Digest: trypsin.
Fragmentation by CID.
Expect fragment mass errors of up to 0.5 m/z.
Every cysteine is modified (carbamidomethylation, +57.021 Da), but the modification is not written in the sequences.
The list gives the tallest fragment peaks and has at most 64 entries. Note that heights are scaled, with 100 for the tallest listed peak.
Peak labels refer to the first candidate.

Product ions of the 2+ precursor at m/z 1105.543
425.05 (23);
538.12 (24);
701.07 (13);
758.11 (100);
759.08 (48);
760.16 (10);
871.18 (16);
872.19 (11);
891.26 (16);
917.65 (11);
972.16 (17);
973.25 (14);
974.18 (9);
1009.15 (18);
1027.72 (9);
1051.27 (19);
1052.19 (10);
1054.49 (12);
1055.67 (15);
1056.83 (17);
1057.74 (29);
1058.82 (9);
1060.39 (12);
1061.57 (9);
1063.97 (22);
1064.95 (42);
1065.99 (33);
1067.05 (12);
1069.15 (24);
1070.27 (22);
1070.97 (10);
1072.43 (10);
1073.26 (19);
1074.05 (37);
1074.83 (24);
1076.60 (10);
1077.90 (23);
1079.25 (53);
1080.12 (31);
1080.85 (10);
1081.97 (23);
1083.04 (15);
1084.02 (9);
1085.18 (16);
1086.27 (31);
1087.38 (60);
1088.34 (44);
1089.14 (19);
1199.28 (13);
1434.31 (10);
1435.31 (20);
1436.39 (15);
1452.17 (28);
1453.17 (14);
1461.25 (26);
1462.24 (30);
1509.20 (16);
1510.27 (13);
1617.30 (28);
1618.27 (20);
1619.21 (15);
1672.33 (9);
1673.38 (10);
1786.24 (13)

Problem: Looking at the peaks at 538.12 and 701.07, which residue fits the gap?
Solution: The spacing comes out at 162.95. That corresponds to tyrosine (Y), residue mass 163.06.

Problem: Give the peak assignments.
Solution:
ion	m/z
y3 +YSR	425.05
y4 +I	538.12
y5 +Y	701.07
y6 +G	758.11
y7 +I	871.18
y8 +T	972.16
y9 +N	1086.27
y10 +L	1199.28
y12 +DM[Oxidation]	1461.25
b14-H2O	1434.31
b14-NH3	1435.31
y6 M+1	759.08
y7 M+1	872.19
b14-NH3 M+1	1436.39
y12 M+1	1462.24

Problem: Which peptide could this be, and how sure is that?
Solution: LSSAAYGVDM[Oxidation]LNTIGYIYSR
Confidence: very high

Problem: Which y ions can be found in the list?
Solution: y3, y4, y5, y6, y7, y8, y9, y10 and y12.

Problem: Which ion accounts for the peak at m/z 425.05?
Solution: Ion y3 is the peak at m/z 425.05: the last 3 residues (YSR), charge 1+.

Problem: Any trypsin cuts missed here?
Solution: None present.